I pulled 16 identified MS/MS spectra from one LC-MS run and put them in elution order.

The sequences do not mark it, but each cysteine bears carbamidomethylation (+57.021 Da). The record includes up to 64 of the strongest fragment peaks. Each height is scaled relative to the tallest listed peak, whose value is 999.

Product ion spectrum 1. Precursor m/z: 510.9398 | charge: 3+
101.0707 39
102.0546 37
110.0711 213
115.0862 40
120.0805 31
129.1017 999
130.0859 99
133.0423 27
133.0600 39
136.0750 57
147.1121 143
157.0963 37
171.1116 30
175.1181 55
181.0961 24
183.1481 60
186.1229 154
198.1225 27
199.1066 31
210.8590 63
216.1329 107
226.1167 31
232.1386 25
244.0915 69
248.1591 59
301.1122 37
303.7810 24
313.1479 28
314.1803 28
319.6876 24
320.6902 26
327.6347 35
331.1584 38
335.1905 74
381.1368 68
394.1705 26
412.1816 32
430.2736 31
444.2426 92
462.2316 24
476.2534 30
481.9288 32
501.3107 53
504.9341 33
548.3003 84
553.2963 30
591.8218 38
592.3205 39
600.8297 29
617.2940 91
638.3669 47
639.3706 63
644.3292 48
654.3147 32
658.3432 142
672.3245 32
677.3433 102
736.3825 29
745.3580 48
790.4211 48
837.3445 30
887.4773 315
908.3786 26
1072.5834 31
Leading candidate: SKDQGKPLENVSTK
Probability: 99%
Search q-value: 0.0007
Residues whose order the peaks leave open: G5-K6, N10-V11
Peak annotations: immonium Q 101.0707, immonium E 102.0546, y1-H2O 129.1017, y1-NH3 130.0859, y1 147.1121, b2-H2O 198.1225, b2-NH3 199.1066, b2 216.1329, y2 248.1591, internal DQG 301.1122, b3-H2O 313.1479, internal QGK 314.1803, b3 331.1584, y3 335.1905, y8²⁺ 444.2426, y13³⁺ 481.9288, prec-H2O³⁺ 504.9341, y5 548.3003, internal PLENV 553.2963, y11-H2O²⁺ 591.8218, y11-NH3²⁺ 592.3205, y11²⁺ 600.8297, b6 644.3292, y12²⁺ 658.3432, y6 677.3433, y7 790.4211, y8 887.4773, y10 1072.5834

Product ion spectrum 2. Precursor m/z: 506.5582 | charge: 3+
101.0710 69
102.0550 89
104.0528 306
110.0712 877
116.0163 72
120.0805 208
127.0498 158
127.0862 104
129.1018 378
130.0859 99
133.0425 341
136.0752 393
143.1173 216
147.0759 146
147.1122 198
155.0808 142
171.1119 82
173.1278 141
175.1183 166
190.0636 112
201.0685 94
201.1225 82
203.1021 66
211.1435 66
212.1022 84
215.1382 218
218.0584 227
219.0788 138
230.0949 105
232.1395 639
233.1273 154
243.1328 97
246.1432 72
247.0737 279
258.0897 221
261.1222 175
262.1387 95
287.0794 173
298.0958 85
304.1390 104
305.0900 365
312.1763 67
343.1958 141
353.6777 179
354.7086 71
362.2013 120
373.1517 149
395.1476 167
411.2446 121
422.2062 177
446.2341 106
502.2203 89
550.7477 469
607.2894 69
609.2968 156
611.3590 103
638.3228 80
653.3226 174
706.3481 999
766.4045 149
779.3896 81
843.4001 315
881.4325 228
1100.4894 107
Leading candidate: CGSLPCHPYVDGR
Probability: 99%
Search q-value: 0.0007
Residues whose order the peaks leave open: C1-G2, V10-D11
Peak annotations: immonium H 110.0712, a1 133.0425, immonium Y 136.0752, internal SL-CO 173.1278, y1 175.1183, a2 190.0636, internal SL 201.1225, internal LP 211.1435, b2 218.0584, internal PC-CO 230.0949, y2 232.1395, internal PY-CO 233.1273, internal PC 258.0897, internal PY 261.1222, b3-H2O 287.0794, internal CH 298.0958, b3 305.0900, y6²⁺ 353.6777, internal PCH 395.1476, y7²⁺ 422.2062, y4 446.2341, y8²⁺ 502.2203, y9²⁺ 550.7477, y10²⁺ 607.2894, y5 609.2968, y6 706.3481, y7 843.4001, y9 1100.4894

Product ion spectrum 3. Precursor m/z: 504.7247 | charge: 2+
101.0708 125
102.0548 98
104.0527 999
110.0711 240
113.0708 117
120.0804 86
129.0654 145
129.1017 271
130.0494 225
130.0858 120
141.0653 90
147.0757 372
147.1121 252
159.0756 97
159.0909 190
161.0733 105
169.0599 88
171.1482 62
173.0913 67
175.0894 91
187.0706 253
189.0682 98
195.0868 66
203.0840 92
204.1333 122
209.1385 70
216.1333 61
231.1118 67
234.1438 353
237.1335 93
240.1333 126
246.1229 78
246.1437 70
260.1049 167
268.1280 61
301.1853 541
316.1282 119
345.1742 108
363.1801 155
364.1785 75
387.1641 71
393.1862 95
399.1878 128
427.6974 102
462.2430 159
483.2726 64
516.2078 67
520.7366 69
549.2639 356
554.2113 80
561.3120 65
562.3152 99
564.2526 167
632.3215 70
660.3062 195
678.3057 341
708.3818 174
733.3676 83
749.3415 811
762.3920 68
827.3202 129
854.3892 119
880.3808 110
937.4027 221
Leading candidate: AGMAEWESK
Probability: 99%
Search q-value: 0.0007
Residues whose order the peaks leave open: W6-E7
Peak annotations: a2 101.0708, immonium E 102.0548, immonium M 104.0527, b2 129.0654, y1-H2O 129.1017, y1-NH3 130.0858, y1 147.1121, immonium W 159.0909, internal GM-CO 161.0733, internal MA-CO 175.0894, internal GM 189.0682, internal MA 203.0840, y2-H2O 216.1333, y2 234.1438, b3 260.1049, internal EW 316.1282, y3-H2O 345.1742, internal AEW 387.1641, internal AEWE 516.2078, y4 549.2639, y5 678.3057, y6 749.3415, y7 880.3808, y8 937.4027

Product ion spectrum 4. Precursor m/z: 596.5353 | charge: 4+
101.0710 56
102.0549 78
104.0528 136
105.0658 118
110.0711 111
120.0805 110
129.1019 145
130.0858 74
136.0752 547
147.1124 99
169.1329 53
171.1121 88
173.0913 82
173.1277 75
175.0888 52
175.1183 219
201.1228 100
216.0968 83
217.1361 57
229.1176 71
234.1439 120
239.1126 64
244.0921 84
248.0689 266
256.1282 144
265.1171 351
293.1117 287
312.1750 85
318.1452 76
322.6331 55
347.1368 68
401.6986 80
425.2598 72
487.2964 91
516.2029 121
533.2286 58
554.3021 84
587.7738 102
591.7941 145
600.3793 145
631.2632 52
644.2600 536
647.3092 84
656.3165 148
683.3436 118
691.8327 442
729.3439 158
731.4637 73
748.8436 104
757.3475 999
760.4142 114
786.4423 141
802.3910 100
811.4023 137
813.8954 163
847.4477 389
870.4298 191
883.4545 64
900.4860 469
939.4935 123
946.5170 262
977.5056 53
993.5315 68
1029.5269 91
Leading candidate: ERDDQLLMAENEKQEELHR
Probability: 99%
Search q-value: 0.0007
Residues whose order the peaks leave open: E1-D4, N11-E12
Peak annotations: immonium Q 101.0710, a1 102.0549, immonium M 104.0528, immonium H 110.0711, y1 175.1183, internal DQ-CO 216.0968, internal DQ 244.0921, y2 312.1750, b5²⁺ 322.6331, y3 425.2598, b4 516.2029, y4 554.3021, y9²⁺ 591.7941, b5 644.2600, y10-H2O²⁺ 647.3092, y10²⁺ 656.3165, y5 683.3436, y11²⁺ 691.8327, y12-NH3²⁺ 748.8436, b6 757.3475, y6 811.4023, y13²⁺ 813.8954, b7 870.4298, y7 939.4935

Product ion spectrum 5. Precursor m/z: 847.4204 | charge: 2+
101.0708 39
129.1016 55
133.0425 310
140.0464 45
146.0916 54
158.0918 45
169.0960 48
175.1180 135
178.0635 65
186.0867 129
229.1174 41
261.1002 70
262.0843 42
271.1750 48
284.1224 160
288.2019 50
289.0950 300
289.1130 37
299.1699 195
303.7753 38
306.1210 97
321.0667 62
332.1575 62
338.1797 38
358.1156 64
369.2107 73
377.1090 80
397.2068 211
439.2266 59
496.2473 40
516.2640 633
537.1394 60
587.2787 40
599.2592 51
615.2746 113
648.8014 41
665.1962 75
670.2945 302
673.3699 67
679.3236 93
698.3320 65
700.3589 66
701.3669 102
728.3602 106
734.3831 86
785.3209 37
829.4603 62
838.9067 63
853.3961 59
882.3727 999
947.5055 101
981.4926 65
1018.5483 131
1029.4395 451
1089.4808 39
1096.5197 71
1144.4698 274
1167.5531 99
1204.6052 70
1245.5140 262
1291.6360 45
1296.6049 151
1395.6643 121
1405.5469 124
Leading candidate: NALVEADKEEVSSFR
Probability: 99%
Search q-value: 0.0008
Residues whose order the peaks leave open: N1-A2, E9-V11, S12-F14
Peak annotations: a2 158.0918, y1 175.1180, b2 186.0867, a3 271.1750, b3 299.1699, y4 496.2473, y11²⁺ 648.8014, y12²⁺ 698.3320, prec-NH3²⁺ 838.9067, y7 853.3961, y8 981.4926, y9 1096.5197, y10 1167.5531, y11 1296.6049, y12 1395.6643

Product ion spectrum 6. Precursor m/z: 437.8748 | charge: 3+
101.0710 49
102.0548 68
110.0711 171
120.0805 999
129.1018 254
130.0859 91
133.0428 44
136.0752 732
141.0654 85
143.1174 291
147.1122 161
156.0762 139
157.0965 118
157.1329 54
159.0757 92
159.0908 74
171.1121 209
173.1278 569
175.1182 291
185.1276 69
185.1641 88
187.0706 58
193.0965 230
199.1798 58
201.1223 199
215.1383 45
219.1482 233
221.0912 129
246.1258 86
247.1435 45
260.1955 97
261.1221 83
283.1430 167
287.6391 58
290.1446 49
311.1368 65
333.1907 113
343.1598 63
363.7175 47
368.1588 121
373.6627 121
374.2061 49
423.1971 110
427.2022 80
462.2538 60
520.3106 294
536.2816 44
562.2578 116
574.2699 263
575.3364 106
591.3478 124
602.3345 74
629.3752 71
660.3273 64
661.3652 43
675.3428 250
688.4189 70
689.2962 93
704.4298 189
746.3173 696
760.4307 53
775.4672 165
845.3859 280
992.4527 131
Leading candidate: VGYFVGDFHDR
Probability: 99%
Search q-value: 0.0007
Residues whose order the peaks leave open: V1-G2
Peak annotations: immonium H 110.0711, immonium F 120.0805, a2 129.1018, immonium Y 136.0752, b2 157.0965, y1 175.1182, internal GY-CO 193.0965, internal FV-CO 219.1482, internal GY 221.0912, internal FV 247.1435, internal YF-CO 283.1430, y4²⁺ 287.6391, y2 290.1446, internal YF 311.1368, internal GYF 368.1588, y6²⁺ 373.6627, y7²⁺ 423.1971, y3 427.2022, y4 574.2699, y5 689.2962, y6 746.3173, y7 845.3859, y8 992.4527

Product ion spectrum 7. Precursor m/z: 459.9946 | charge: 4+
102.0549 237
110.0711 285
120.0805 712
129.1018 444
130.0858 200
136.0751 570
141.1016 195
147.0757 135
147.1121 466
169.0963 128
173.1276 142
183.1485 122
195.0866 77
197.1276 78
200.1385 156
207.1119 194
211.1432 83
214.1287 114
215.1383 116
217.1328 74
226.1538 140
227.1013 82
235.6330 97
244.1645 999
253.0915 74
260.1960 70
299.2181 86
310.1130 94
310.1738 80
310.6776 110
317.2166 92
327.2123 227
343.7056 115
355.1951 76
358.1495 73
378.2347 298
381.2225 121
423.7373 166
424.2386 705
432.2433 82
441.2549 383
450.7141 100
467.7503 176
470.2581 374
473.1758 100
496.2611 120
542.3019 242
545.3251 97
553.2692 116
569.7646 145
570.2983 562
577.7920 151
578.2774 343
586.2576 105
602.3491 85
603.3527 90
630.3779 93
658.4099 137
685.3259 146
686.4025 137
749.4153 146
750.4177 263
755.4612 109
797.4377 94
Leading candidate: RGLNELYGHDLVPEPK
Probability: 99%
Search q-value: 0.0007
Residues whose order the peaks leave open: R1-G2, L11-V12, P13-E14
Peak annotations: immonium E 102.0549, immonium H 110.0711, y1-H2O 129.1018, y1-NH3 130.0858, immonium Y 136.0751, y1 147.1121, internal GH 195.0866, internal VP 197.1276, b2 214.1287, y2-H2O 226.1538, internal PE 227.1013, y4²⁺ 235.6330, y2 244.1645, internal HD 253.0915, a3 299.2181, internal GHD 310.1130, b3 327.2123, y3-H2O 355.1951, internal YGH 358.1495, b4 441.2549, y8²⁺ 467.7503, y4 470.2581, internal YGHD 473.1758, y9²⁺ 496.2611, a5 542.3019, b5-NH3 553.2692, b10-NH3²⁺ 569.7646, b5 570.2983, y10²⁺ 577.7920, b10²⁺ 578.2774, y7 797.4377

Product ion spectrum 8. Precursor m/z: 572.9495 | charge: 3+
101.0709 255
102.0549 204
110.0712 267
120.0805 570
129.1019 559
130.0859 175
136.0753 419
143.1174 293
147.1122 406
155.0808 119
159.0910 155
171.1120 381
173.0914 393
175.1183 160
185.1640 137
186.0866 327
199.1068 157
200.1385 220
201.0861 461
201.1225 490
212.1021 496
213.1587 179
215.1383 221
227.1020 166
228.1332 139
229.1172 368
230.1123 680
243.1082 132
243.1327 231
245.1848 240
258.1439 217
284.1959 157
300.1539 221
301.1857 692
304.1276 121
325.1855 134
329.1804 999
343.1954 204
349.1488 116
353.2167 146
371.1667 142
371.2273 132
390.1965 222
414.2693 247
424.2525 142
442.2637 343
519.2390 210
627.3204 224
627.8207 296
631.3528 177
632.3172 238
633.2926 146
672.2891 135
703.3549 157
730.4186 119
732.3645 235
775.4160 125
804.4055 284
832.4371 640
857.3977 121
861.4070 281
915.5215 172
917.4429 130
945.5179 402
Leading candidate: NQQVDSLQTAIENEK
Probability: 90%
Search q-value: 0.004
Residues whose order the peaks leave open: N1-Q2, V4-S6, L7-Q8, N13-E14
Peak annotations: immonium Q 101.0709, immonium E 102.0549, y1-H2O 129.1019, y1-NH3 130.0859, y1 147.1122, b2 243.1082, y2-H2O 258.1439, b3 371.1667, y3 390.1965, y4 519.2390, y5 632.3172, b6 672.2891, y6 703.3549, y7 804.4055

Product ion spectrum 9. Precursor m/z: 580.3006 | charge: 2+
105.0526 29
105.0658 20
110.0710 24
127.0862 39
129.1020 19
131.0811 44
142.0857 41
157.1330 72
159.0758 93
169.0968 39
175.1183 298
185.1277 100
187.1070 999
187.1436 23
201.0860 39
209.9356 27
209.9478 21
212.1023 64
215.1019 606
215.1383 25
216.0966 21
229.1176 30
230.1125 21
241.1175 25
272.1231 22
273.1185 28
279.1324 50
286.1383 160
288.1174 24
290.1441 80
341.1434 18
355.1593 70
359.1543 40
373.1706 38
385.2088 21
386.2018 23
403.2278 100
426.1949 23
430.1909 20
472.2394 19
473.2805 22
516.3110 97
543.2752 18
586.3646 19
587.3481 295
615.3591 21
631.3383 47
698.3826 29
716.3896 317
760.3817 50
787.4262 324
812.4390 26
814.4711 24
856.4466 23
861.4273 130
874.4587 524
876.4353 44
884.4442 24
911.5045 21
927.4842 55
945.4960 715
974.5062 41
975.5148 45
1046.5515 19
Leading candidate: DVASAEALIDR
Probability: 99%
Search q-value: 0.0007
Residues whose order the peaks leave open: D1-V2
Peak annotations: internal AS-CO 131.0811, internal AL-CO 157.1330, internal AS 159.0758, y1 175.1183, internal AL 185.1277, a2 187.1070, internal AE 201.0860, internal ASA-H2O 212.1023, b2 215.1019, internal ID 229.1176, internal ASA 230.1125, internal AEA 272.1231, y2-NH3 273.1185, b3 286.1383, internal SAE 288.1174, y2 290.1441, b4-H2O 355.1593, internal ASAE 359.1543, b4 373.1706, y7-H2O²⁺ 385.2088, y3-NH3 386.2018, y3 403.2278, b5-H2O 426.1949, y4 516.3110, y5 587.3481, y6-H2O 698.3826, y6 716.3896, y7 787.4262, y8-H2O 856.4466, y8 874.4587, y9-H2O 927.4842, y9 945.4960

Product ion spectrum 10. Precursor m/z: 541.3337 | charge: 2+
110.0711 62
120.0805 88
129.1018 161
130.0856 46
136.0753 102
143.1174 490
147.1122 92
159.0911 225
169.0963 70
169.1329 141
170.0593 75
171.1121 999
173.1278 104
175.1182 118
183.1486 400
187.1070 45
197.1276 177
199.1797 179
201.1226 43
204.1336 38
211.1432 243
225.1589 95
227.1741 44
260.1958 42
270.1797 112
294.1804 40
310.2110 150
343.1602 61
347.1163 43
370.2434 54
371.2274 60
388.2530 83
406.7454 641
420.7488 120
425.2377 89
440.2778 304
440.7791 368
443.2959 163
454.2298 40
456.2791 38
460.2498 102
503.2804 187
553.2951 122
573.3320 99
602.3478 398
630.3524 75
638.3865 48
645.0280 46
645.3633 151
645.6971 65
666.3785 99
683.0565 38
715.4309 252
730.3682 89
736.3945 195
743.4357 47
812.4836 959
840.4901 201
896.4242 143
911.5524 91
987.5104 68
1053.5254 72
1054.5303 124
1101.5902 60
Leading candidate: AVVPLVDQLK
Probability: 99%
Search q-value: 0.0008
Residues whose order the peaks leave open: A1-V2
Peak annotations: y1-H2O 129.1018, y1-NH3 130.0856, a2 143.1174, y1 147.1122, internal VP-CO 169.1329, b2 171.1121, internal PL-CO 183.1486, internal VP 197.1276, internal PL 211.1432, y2 260.1958, b3 270.1797, internal VPL 310.2110, internal VDQ 343.1602, y3-H2O 370.2434, y3-NH3 371.2274, y3 388.2530, y7²⁺ 406.7454, internal PLVD 425.2377, y8²⁺ 456.2791, y4 503.2804, internal PLVDQ 553.2951, y5 602.3478, internal PLVDQL 666.3785, y6 715.4309, y7 812.4836, y8 911.5524

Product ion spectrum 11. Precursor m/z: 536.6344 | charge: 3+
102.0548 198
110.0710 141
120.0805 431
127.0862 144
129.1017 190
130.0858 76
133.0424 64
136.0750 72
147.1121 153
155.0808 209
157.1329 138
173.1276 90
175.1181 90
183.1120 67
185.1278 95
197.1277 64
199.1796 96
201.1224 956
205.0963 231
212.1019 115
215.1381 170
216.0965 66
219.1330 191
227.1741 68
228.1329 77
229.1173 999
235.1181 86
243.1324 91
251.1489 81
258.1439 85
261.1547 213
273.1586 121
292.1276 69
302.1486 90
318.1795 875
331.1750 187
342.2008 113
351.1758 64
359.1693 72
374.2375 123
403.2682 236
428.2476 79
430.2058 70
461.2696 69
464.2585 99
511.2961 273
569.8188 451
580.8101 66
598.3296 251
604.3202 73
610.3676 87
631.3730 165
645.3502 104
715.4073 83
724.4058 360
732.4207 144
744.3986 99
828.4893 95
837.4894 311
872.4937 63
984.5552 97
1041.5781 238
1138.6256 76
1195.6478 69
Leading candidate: VEIAGPGFINVHLNK
Probability: 99%
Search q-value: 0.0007
Residues whose order the peaks leave open: V1-E2
Peak annotations: immonium E 102.0548, immonium H 110.0710, immonium F 120.0805, internal GP-CO 127.0862, y1-H2O 129.1017, y1-NH3 130.0858, y1 147.1121, internal GP 155.0808, internal IA-CO 157.1329, internal IA 185.1278, a2 201.1224, internal GF 205.0963, internal GPG 212.1019, internal EI-CO 215.1381, internal IN 228.1329, b2 229.1173, internal EI 243.1324, internal HL 251.1489, y2 261.1547, internal PGF 302.1486, internal GFI 318.1795, b3 342.2008, internal NVH 351.1758, internal GPGF 359.1693, y3 374.2375, internal INVH 464.2585, y4 511.2961, y10²⁺ 569.8188, y11²⁺ 598.3296, y5 610.3676, y6 724.4058, y7 837.4894, y8 984.5552, y9 1041.5781, y10 1138.6256, y11 1195.6478

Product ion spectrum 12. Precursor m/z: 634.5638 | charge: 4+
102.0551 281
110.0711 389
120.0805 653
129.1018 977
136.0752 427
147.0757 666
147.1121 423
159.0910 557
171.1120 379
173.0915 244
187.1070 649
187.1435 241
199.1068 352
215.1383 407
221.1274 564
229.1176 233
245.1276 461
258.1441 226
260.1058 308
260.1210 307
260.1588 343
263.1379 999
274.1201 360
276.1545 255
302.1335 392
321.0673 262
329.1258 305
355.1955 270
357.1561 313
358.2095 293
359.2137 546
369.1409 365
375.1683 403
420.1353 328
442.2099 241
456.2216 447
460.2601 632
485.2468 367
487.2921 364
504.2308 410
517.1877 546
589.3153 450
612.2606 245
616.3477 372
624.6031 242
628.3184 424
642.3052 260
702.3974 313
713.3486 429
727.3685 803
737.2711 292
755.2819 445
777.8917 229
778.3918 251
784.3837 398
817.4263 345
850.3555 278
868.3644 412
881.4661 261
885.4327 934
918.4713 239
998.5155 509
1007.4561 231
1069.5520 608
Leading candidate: GGHNCGATLLTPTWAITAAHCVAR
Probability: 90%
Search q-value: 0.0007
Residues whose order the peaks leave open: G1-T8, P12-T13, H20-R24
Peak annotations: immonium H 110.0711, immonium W 159.0910, b8-H2O²⁺ 369.1409, internal PTWA 456.2216, y13³⁺ 485.2468, y11²⁺ 628.3184, y5 642.3052, y6 713.3486, y13²⁺ 727.3685, b8-H2O 737.2711, b8 755.2819, y14²⁺ 777.8917, y14²⁺+i 778.3918, y7 784.3837, b9-H2O 850.3555, b9 868.3644, y8 885.4327, y9 998.5155, y10 1069.5520

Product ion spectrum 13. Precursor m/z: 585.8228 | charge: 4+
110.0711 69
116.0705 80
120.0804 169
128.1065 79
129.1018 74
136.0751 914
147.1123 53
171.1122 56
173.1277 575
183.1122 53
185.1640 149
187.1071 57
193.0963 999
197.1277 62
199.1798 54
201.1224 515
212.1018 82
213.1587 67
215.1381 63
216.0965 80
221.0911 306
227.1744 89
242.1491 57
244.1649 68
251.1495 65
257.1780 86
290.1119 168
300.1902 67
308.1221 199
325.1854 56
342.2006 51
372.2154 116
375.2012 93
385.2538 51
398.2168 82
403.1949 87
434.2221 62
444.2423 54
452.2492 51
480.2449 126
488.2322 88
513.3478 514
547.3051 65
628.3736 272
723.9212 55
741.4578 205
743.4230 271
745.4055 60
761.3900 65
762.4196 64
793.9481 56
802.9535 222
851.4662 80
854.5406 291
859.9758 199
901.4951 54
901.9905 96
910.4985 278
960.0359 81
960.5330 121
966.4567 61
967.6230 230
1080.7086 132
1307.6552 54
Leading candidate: GYSLVTDGTDNHLILLDLRPK
Probability: 90%
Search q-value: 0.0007
Residues whose order the peaks leave open: G1-Y2, V5-D7, G8-T9, D10-H12, L18-R19
Peak annotations: immonium H 110.0711, y1-H2O 129.1018, immonium Y 136.0751, y1 147.1123, internal SL-CO 173.1277, internal SL-H2O 183.1122, internal LV-CO 185.1640, a2 193.0963, internal LI-CO 199.1798, internal SL 201.1224, internal LV 213.1587, b2 221.0911, internal LI 227.1744, y2 244.1649, internal HL 251.1495, y4²⁺ 257.1780, b3-H2O 290.1119, internal SLV 300.1902, b3 308.1221, internal LLD 342.2006, b4-H2O 403.1949, y4 513.3478, y5 628.3736, y12²⁺ 723.9212, y6 741.4578, y14-H2O²⁺ 793.9481, y14²⁺ 802.9535, y15-H2O²⁺ 851.4662, y7 854.5406, y16-H2O²⁺ 901.9905, y17²⁺ 960.5330, y8 967.6230, y9 1080.7086

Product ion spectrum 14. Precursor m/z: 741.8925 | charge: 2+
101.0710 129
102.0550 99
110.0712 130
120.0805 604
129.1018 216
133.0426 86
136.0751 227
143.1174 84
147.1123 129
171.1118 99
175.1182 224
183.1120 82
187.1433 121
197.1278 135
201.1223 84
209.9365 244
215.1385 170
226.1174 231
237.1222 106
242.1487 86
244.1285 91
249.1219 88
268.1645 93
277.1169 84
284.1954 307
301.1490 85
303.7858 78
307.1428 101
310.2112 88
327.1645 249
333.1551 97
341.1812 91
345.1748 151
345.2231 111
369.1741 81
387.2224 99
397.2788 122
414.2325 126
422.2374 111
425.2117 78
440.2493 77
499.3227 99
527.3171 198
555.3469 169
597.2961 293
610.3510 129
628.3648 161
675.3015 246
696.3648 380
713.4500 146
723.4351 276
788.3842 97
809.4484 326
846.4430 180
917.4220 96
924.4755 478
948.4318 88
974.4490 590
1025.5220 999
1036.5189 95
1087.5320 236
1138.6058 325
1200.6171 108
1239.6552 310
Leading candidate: GSVTLTDIVTASYR
Probability: 99%
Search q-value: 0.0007
Residues whose order the peaks leave open: G1-V3, T10-A11, S12-Y13
Peak annotations: immonium Y 136.0751, y1 175.1182, b3-H2O 226.1174, b3 244.1285, b4-H2O 327.1645, b4 345.1748, y3 425.2117, b5-H2O 440.2493, y5 597.2961, y6 696.3648, y7 809.4484, y8 924.4755, y9 1025.5220, y10 1138.6058, y11 1239.6552

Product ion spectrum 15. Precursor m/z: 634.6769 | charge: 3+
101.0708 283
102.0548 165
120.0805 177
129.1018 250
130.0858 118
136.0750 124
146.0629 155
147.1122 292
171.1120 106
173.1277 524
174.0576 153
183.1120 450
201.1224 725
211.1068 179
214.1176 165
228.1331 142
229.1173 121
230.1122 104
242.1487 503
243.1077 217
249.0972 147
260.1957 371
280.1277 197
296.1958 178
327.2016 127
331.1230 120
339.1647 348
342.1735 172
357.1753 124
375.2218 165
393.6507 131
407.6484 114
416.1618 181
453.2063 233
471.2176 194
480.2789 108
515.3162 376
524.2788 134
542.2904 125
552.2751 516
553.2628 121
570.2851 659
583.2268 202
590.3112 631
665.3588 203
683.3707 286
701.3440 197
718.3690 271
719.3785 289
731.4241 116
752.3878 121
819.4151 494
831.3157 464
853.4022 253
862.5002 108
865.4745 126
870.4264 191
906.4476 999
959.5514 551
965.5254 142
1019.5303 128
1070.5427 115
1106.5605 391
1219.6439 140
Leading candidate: EVQNVILSLSTQSQDLK
Probability: 99%
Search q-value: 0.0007
Residues whose order the peaks leave open: E1-V2, S13-Q14
Peak annotations: immonium Q 101.0708, a1 102.0548, y1-H2O 129.1018, y1-NH3 130.0858, y1 147.1122, a2 201.1224, b2-H2O 211.1068, internal NV 214.1176, internal VQ 228.1331, b2 229.1173, internal TQ 230.1122, internal QN 243.1077, y2 260.1957, internal NVI 327.2016, internal SQD 331.1230, b3-H2O 339.1647, internal VQN 342.1735, b3 357.1753, y3 375.2218, b4-H2O 453.2063, b4 471.2176, a5 542.2904, b5-H2O 552.2751, b5-NH3 553.2628, b5 570.2851, y5 590.3112, b6-H2O 665.3588, b6 683.3707, y6-NH3 701.3440, y6 718.3690, y7 819.4151, b8-H2O 865.4745, y8 906.4476, y9 1019.5303, y10 1106.5605, y11 1219.6439

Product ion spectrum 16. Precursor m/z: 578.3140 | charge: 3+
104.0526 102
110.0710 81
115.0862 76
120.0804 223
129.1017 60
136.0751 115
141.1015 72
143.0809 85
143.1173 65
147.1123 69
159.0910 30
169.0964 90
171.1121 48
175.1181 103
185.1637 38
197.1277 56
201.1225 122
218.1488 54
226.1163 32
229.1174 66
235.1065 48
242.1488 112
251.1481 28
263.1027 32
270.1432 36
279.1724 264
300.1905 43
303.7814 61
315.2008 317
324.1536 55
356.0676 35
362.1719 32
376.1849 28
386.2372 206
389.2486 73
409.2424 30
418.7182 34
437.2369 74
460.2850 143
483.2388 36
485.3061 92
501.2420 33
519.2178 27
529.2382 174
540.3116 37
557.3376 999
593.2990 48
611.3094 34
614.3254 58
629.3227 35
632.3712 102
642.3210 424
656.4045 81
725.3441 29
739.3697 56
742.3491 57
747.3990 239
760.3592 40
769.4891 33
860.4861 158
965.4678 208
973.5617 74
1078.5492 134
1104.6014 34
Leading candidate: AAVAGGTTMIIDFVAPAK
Probability: 99%
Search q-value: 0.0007
Residues whose order the peaks leave open: A4-T8
Peak annotations: immonium M 104.0526, a2 115.0862, immonium F 120.0804, y1-H2O 129.1017, b2 143.0809, y1 147.1123, y2-NH3 201.1225, y2 218.1488, b3 242.1488, y3 315.2008, internal DFV 362.1719, internal IDF 376.1849, y4 386.2372, y5 485.3061, b8-H2O 611.3094, b8 629.3227, y6 632.3712, b9-H2O 742.3491, y7 747.3990, b9 760.3592, y8 860.4861, y9 973.5617, y10 1104.6014
Probably mixed in: DYLHLPPEIVPATLR [z=3] - y1 175.1181, y3 389.2486, y4 460.2850, b4 529.2382, y5 557.3376, b5 642.3210, y6 656.4045, b6 739.3697, y7 769.4891, b8 965.4678, b9 1078.5492

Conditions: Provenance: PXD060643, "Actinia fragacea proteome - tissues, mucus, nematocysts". The sample under study is from Actinia fragacea. The sample: extract: SDT buffer protein extract, trypsin digest. Proteolysis: trypsin. How were the spectra acquired? On Q Exactive HF, using HCD.